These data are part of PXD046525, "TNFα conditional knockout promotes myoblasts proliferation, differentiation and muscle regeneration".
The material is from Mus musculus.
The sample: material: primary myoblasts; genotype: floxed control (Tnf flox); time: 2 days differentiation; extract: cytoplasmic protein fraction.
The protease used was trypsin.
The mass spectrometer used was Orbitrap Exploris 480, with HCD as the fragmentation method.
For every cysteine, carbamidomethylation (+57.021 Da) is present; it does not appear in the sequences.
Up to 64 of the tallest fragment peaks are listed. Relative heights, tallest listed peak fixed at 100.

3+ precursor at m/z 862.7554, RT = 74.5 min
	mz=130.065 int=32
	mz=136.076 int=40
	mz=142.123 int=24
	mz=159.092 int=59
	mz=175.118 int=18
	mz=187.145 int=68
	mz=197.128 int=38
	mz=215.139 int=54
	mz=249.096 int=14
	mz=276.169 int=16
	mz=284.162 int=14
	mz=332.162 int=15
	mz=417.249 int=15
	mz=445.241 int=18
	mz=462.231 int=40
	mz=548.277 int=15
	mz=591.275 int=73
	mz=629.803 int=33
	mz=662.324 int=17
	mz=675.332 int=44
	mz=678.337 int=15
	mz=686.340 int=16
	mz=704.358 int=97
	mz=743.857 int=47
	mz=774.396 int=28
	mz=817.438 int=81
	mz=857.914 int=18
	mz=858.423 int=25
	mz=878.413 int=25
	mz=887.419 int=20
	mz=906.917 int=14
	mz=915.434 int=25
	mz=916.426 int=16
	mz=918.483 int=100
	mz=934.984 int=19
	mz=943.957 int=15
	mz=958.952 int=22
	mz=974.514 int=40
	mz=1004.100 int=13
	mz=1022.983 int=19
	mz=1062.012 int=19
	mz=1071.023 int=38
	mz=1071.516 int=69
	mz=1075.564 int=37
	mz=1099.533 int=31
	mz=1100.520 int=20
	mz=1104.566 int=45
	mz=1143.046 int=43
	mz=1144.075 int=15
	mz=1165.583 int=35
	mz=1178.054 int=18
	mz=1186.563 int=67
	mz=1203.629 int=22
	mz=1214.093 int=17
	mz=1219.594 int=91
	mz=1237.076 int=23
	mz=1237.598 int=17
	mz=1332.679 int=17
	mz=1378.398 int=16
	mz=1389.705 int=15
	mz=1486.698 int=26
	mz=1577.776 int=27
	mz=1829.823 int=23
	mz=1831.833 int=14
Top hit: ITSSGPTIN(deam)HGMWQTISVEELER
How sure: 0.98
Formula: C111H176N30O39S
Order not fixed by the main ion series: P6-I8, G11-M12, I16-S17, L21-E22
Fragment matches:
175.118	y1
417.249	y3
675.332	y5
774.396	y6
974.514	y8
1075.564	y9
1203.629	y10
1389.705	y11
1577.776	y13
857.914	y14²⁺
915.434	y15²⁺
1071.023	y18²⁺
1099.533	y19²⁺
1143.046	y20²⁺
1186.563	y21²⁺
1237.076	y22²⁺
215.139	b2
686.340	y11-H2O²⁺
1062.012	y18-H2O²⁺
1178.054	y21-NH3²⁺
197.128	b2-H2O
284.162	b3-H2O
187.145	a2
159.092	immonium W
858.423	y14²⁺ iso1
1071.516	y18²⁺ iso1